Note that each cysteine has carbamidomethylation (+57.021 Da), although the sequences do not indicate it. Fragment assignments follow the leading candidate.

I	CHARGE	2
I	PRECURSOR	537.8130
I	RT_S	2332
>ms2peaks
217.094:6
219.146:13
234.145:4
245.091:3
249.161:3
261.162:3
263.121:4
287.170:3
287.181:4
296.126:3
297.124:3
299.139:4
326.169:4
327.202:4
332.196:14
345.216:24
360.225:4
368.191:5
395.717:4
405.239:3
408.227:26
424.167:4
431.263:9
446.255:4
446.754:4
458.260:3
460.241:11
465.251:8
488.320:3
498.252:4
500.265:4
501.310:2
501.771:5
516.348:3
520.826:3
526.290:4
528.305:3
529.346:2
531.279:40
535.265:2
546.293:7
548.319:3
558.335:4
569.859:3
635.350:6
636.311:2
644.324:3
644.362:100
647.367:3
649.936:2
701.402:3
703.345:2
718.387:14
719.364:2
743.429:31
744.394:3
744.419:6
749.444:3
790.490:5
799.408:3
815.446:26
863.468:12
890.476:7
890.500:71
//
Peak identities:
345.22 y3 +PTK
460.24 y4 +D
531.28 y5 +A
644.36 y6 +I
743.43 y7 +V
890.50 y8 +F
332.20 b3 +AIF
431.26 b4 +V
327.20 y3-H2O
261.16 int(IF)
Best hit: AIFVIADPTK (99%)
Molecular formula: C51H83N11O14; Calculated monoisotopic mass: 1073.6121 Da; Precursor mass error: -0.6 ppm; Backbone bonds with an ion: 6 of 9; Protein: Cobalt-zinc-cadmium resistance protein czcB (CCNA_02472, A0A0H3CAR0); Protein's organism: Caulobacter vibrioides; Neutral mass: 1073.611 Da

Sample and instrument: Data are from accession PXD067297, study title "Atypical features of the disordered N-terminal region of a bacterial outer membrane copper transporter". Source species: Caulobacter vibrioides NA1000. The sample: strain: NA1000; medium: PYE. The protease here was trypsin. What were the spectra measured on? timsTOF Pro.